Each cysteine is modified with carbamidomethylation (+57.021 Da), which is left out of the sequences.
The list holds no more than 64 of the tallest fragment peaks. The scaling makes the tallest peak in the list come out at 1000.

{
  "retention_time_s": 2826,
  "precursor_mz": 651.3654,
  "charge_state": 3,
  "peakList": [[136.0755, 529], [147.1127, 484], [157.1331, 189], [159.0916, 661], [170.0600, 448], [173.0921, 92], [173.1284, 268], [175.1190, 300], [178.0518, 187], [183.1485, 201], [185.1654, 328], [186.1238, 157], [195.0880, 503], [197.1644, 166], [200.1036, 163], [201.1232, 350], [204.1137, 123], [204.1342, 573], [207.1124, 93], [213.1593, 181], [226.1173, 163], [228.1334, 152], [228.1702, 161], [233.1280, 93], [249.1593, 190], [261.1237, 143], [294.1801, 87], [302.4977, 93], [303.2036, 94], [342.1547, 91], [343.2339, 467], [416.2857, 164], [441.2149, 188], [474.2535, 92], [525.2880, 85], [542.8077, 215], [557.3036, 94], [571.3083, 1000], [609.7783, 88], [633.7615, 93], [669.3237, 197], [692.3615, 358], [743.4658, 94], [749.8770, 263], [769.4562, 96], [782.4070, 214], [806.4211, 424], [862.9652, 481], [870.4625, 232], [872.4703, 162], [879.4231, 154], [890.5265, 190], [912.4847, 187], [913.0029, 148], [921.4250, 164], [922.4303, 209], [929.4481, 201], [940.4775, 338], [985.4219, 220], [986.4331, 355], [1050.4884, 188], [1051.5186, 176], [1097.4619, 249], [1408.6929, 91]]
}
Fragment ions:
- y1, 147.1127
- y2, 204.1342
- y3, 303.2036
- y4, 416.2857
- y13 2+, 692.3615
- y14 2+, 749.8770
- y15 2+, 806.4211
- y16 2+, 862.9652
- b2, 228.1702
- y2-H2O, 186.1238
- y8-NH3, 870.4625
Candidate peptides: {"KVLLDGVQ[+0.9840]NPRAEDLVGK": "80%", "KVLLDGVQN[+0.9840]PRAEDLVGK": "5%"}
Taxon: Homo sapiens

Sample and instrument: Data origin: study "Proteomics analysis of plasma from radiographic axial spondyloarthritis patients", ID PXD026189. The sample was taken from Homo sapiens. Sample conditions: material: depleted plasma; treatment: adalimumab; clinical group: axial spondyloarthritis, non-responder. Digestion was done with trypsin. Spectra were acquired on Q Exactive HF.